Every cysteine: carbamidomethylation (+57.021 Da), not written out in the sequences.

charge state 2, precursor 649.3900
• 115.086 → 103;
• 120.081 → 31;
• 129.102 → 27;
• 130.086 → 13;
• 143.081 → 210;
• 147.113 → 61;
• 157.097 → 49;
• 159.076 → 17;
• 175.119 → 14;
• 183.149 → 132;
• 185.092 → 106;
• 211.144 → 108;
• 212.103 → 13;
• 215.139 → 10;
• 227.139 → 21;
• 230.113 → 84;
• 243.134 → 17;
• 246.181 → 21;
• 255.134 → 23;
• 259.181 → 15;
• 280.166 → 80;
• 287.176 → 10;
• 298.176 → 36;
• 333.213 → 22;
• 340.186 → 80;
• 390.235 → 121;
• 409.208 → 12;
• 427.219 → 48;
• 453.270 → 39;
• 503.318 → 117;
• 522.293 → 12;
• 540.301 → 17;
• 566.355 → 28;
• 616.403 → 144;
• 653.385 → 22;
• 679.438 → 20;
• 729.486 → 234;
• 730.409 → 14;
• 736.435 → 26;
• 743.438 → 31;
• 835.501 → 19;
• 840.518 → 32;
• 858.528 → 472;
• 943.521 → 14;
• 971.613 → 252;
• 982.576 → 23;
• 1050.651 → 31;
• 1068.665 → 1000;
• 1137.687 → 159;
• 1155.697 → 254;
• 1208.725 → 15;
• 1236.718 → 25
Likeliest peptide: AASPLELLLGSVK (confidence 99%)
Modifications: none
Formula: C59H104N14O18
Precursor error: +0.1 ppm
Explained intensity: 93%
Bonds covered: 11 of 12
Annotation: y1 at 147.113 | y2 at 246.181 | y3 at 333.213 | y4 at 390.235 | y5 at 503.318 | y6 at 616.403 | y7 at 729.486 | y8 at 858.528 | y9 at 971.613 | y10 at 1068.665 | y11 at 1155.697 | b2 at 143.081 | b3 at 230.113 | y1-H2O at 129.102 | y1-NH3 at 130.086 | y8-H2O at 840.518 | y10-H2O at 1050.651 | y11-H2O at 1137.687 | y12-H2O at 1208.725 | b3-H2O at 212.103 | a2 at 115.086 | internal SP-CO at 157.097 | internal AS at 159.076 | internal PL-CO at 183.149 | internal SP at 185.092 | internal PL at 211.144 | internal LE-CO at 215.139 | internal LE at 243.134 | internal SPL-H2O at 280.166 | internal SPL at 298.176 | internal PLE at 340.186 | internal SPLE at 427.219 | internal PLEL at 453.270 | internal PLELL at 566.355 | internal PLELLL at 679.438

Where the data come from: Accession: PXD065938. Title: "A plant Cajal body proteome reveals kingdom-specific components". The sample analysed here came from Nicotiana benthamiana. Experimental condition: material: leaf nuclear fractions and isolated Cajal bodies; extract: fluorescence-activated sorted nuclei and particles, crosslink reversed; method: label-free, Orbitrap Exploris 480, top20 HCD; pooled peak list. The enzyme used for digestion was trypsin. Fragment m/z values are singly charged equivalents where a charge could be assigned, and as recorded otherwise.